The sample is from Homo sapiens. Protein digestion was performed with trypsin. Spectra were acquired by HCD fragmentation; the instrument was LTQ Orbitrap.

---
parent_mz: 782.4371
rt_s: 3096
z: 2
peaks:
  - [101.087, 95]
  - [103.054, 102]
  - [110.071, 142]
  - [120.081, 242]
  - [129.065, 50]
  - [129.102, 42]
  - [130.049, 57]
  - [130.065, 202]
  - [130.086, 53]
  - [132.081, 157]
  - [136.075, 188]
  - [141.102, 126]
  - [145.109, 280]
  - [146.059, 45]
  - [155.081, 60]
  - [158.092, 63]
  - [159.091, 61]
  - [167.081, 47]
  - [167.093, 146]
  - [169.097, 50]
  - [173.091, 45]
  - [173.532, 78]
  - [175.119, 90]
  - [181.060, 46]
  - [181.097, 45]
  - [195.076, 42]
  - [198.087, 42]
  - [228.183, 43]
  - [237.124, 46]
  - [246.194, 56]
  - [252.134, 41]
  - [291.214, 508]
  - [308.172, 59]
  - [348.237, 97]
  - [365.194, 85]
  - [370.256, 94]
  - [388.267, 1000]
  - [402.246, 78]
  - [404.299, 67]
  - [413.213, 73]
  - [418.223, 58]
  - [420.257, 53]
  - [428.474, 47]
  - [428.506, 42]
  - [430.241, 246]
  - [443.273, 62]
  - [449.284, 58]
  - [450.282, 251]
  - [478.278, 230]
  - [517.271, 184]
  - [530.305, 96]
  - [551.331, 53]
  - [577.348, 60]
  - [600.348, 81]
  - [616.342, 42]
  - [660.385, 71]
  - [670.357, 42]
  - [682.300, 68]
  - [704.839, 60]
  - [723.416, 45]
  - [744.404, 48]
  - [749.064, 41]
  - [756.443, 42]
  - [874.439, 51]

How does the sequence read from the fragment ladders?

Precursor m/z 782.4371, charge 2+, neutral mass 1562.860 Da.

y ions, from the C-terminus, starting at water plus a proton (19.018):
y1 291.214: +272.196 = K(+144.10)
y2 388.267: +97.053 = P
y3 551.331: +163.064 = Y
y5 723.416: +172.085 = a gap that could be A + T
Remainder from the last y ion to MH+: 840.45 = a stretch of undetermined residues

b ladder as read from the N-terminus, with a proton (1.007) as the base:
b1 308.172: +307.165 = Y with the terminal +144.10
b2 365.194: +57.022 = G
b3 478.278: +113.084 = L/I
b4 577.348: +99.070 = V

Across the two ladders, b 577.348 to the complement of y 723.416: 264.11 = a gap that could be T + Y

These steps get as far as (+144.10)-YGLV(264.11 Da)(172.085 Da)YPK(+144.10), leaving the gaps open. Leu and Ile weigh the same, so both are written L.

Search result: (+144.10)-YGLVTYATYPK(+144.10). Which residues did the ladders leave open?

TY accounts for the 264.11 gap (calc. 264.111).
AT accounts for the 172.085 gap (calc. 172.085).
Total: 1562.859 Da calculated, 1562.860 Da from the precursor.

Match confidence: 99%
Marked peaks:
136.08 Imm-Y
145.11 whole tag
291.21 y(1)+
308.17 b(1)+
365.19 b(2)+
370.26 y(2)-H2O+
388.27 y(2)+
450.28 a(3)+
478.28 b(3)+
551.33 y(3)+
577.35 b(4)+
600.35 y(9)++
660.39 b(5)-H2O+
723.42 y(5)+